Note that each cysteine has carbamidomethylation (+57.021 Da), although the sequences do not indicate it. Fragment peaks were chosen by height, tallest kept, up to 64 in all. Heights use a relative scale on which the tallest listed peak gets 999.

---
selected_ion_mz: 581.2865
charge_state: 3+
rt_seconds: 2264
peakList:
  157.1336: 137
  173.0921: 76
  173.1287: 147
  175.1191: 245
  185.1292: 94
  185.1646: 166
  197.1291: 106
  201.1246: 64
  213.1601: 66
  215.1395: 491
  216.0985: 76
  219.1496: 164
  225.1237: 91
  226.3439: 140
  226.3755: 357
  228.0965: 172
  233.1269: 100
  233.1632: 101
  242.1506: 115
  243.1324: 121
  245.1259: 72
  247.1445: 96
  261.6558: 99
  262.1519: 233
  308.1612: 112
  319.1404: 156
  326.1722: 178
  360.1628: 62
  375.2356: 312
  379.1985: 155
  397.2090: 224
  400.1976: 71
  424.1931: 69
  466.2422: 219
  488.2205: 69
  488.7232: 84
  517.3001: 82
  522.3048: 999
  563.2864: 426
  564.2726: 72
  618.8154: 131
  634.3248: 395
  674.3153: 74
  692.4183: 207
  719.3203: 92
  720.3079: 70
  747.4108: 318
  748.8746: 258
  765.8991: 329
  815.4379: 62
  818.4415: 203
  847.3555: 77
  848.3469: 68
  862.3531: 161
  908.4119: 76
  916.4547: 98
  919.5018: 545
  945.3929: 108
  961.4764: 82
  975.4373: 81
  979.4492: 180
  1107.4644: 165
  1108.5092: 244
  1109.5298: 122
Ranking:
  GSTPYKGDDEGIFISR (99%)
Mods: none; Elemental formula: C76H116N20O27; Error: +3.3 ppm; Bond coverage: 8 of 15; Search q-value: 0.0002; Observed mass: 1740.838 Da; Order not fixed by the main ion series: G1-T3, P4-Y5, G7-G11
Fragment annotation:
ion	m/z
y_1	175.1191
b_3-H2O	228.0965
y_2-NH3	245.1259
y_4^2	261.6558
y_2	262.1519
y_3	375.2356
b_5-H2O	488.2205
y_4	522.3048
y_11^2	618.8154
b_6	634.3248
b_7-NH3	674.3153
y_13^2	748.8746
b_11	1107.4644

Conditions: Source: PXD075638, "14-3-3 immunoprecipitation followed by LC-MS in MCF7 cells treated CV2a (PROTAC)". Species of origin: Homo sapiens. Recorded for this sample: strain: MCF7; material: cells; extract: pan-14-3-3 immunoprecipitation. Protease used: trypsin. Tandem mass spectra were obtained on Orbitrap Exploris 480 by means of HCD fragmentation.